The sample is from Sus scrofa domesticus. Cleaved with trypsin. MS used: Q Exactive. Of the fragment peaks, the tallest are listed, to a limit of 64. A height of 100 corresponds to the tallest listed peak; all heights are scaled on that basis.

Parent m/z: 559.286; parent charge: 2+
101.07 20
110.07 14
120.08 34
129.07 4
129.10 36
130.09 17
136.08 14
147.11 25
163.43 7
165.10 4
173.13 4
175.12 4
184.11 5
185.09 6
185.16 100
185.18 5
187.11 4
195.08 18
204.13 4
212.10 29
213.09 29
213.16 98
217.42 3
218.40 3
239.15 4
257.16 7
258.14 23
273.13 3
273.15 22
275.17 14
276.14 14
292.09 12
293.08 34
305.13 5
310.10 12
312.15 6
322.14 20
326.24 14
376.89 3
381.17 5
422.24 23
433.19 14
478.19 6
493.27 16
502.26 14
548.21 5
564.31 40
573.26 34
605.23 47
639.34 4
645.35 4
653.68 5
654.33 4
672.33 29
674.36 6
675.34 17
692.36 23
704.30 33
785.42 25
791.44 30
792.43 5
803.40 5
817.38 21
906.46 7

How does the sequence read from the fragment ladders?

From precursor m/z 559.286 and charge 2+, the neutral mass comes to 1116.557 Da.

y ladder, starting at 19.018 for water plus a proton, read from the C-terminus:
y1 147.11: +128.09 = K
y2 275.17: +128.06 = Q
y3 422.24: +147.07 = F
y4 493.27: +71.03 = A
y5 564.31: +71.04 = A
y6 692.36: +128.05 = Q
y7 791.44: +99.08 = V
y8 906.46: +115.02 = D
Subtracting the last y ion from MH+: 211.10 = maybe N + P; order not shown

What the steps support is [gap 211.10]DVQAAFQK; they leave the rest open.

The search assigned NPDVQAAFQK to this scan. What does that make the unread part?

211.10: NP, 211.096 by calculation
Its calculated mass is 1116.556 Da, and the precursor gives 1116.557.

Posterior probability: 99%
Marked peaks:
y5 564.31
y1-H2O 129.10
imm. F 120.08
y7 791.44
b2 212.10
y1 147.11
y2-NH3 258.14
y6 692.36
y3 422.24
imm. Q 101.07
b2-NH3 195.08
y1-NH3 130.09
y6-NH3 675.34
y4 493.27
y9 2+ 502.26
y2 275.17
b3-NH3 310.10
y2-H2O 257.16
y8 906.46
int PDV 312.15
a2 184.11